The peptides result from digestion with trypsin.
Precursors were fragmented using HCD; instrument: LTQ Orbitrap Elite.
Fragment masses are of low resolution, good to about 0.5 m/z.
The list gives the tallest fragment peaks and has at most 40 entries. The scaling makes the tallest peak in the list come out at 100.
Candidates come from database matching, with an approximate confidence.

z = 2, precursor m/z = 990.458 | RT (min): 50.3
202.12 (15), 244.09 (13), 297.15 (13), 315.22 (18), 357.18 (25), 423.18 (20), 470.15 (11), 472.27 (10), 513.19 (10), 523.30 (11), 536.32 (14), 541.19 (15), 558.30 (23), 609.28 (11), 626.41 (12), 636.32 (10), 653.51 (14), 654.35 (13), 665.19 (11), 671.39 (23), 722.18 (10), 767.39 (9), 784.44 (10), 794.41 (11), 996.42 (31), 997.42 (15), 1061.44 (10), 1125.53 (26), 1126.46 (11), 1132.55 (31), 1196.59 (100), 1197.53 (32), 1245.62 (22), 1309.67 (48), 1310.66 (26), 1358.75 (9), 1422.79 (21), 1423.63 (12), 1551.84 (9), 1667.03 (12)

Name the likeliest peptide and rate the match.
NSLNELIAESDEELM[Oxidation]EK, very strong, 99%

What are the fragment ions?
202.12 is b2, 297.15 is b3-H2O, 315.22 is b3, 423.18 is y3, 536.32 is y4, 541.19 is b5-NH3, 558.30 is b5, 653.51 is b6-H2O, 671.39 is b6, 767.39 is b7-NH3, 784.44 is b7, 794.41 is y6, 996.42 is y8, 997.42 is y8+i, 1125.53 is y9, 1126.46 is y9+i, 1196.59 is y10, 1197.53 is y10+i, 1309.67 is y11, 1310.66 is y11+i, 1422.79 is y12, 1423.63 is y12+i, 1551.84 is y13

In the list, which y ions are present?
y3, y4, y6, y8, y9, y10, y11, y12 and y13.

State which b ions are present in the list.
b2, b3, b5, b6 and b7.

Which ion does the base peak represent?
That's y10 at m/z 1196.59, in other words the last 10 residues (AESDEELMEK), charge 1+.

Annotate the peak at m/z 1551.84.
The ion at m/z 1551.84 is y13, corresponding to the last 13 residues (ELIAESDEELMEK), charge 1+.